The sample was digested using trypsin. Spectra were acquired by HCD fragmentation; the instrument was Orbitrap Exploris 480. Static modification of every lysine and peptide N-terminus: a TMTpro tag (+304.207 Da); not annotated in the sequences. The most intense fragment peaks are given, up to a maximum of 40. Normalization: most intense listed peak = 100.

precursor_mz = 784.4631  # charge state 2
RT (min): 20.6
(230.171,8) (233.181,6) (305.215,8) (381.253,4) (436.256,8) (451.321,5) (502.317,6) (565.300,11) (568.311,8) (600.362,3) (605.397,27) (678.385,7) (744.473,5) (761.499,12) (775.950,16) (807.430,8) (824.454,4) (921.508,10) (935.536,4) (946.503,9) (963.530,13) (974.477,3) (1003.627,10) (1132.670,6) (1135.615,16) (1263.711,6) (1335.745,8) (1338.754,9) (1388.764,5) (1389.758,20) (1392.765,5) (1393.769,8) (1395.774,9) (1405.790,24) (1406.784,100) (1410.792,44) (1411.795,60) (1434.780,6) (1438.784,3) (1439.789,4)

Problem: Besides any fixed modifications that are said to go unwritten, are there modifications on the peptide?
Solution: None to report.

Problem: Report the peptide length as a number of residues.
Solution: Length: 8 residues.

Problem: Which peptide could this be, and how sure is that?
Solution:
1. MELERPGK (prob. 0.99)

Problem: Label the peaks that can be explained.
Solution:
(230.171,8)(n/a) (233.181,6)(n/a) (305.215,8)(cleaved tag) (381.253,4)(y4++) (436.256,8)(b1) (451.321,5)(y1) (502.317,6)(y6++) (565.300,11)(b2) (568.311,8)(n/a) (600.362,3)(n/a) (605.397,27)(y3) (678.385,7)(b3) (744.473,5)(y4-NH3) (761.499,12)(y4) (775.950,16)(parent-NH3++) (807.430,8)(b4) (824.454,4)(n/a) (921.508,10)(n/a) (935.536,4)(a5) (946.503,9)(b5-NH3) (963.530,13)(b5) (974.477,3)(n/a) (1003.627,10)(y6) (1132.670,6)(y7) (1135.615,16)(n/a) (1263.711,6)(n/a) (1335.745,8)(n/a) (1338.754,9)(n/a) (1388.764,5)(n/a) (1389.758,20)(n/a) (1392.765,5)(n/a) (1393.769,8)(n/a) (1395.774,9)(n/a) (1405.790,24)(n/a) (1406.784,100)(n/a) (1410.792,44)(n/a) (1411.795,60)(n/a) (1434.780,6)(n/a) (1438.784,3)(n/a) (1439.789,4)(n/a)